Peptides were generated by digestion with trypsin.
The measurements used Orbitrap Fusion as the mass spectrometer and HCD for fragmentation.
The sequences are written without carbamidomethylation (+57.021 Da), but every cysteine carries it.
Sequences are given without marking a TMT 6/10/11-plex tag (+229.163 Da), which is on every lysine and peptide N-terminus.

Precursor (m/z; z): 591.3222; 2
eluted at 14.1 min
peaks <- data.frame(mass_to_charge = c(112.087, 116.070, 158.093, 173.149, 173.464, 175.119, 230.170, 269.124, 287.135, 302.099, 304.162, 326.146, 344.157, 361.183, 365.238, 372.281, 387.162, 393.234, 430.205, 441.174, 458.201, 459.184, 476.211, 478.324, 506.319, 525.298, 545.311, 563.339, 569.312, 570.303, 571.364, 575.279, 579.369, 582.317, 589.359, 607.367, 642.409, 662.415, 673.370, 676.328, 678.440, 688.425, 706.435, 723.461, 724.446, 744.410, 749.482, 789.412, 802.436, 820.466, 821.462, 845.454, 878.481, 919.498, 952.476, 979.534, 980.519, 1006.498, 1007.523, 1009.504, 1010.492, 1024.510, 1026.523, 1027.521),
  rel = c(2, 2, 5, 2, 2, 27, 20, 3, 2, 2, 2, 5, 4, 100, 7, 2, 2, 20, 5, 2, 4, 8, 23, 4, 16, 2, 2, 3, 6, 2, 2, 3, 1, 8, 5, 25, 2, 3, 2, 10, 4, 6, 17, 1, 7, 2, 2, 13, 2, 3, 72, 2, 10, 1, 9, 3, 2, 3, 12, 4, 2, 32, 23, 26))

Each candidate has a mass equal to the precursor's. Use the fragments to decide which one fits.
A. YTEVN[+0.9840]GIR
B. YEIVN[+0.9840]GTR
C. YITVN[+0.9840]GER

YITVN[+0.9840]GER, choice C. Matched b and y fragment ions: 4 for A, 4 for B and 14 for C.

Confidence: 99%
Fragment matches: imm R-NH3 112.087; y1-NH3 158.093; y1 175.119; cleaved tag 230.170; y2-NH3 287.135; int N[+0.9840]GE 302.099; y2 304.162; y3-NH3 344.157; y3 361.183; a1 365.238; b1 393.234; y4-H2O 458.201; y4-NH3 459.184; y4 476.211; a2 478.324; b2 506.319; y5 575.279; a3 579.369; precursor-H2O(2+) 582.317; b3-H2O 589.359; b3 607.367; y6 676.328; a4 678.440; b4-H2O 688.425; b4 706.435; y7 789.412; b5 821.462; b6 878.481; a7 979.534; b7 1007.523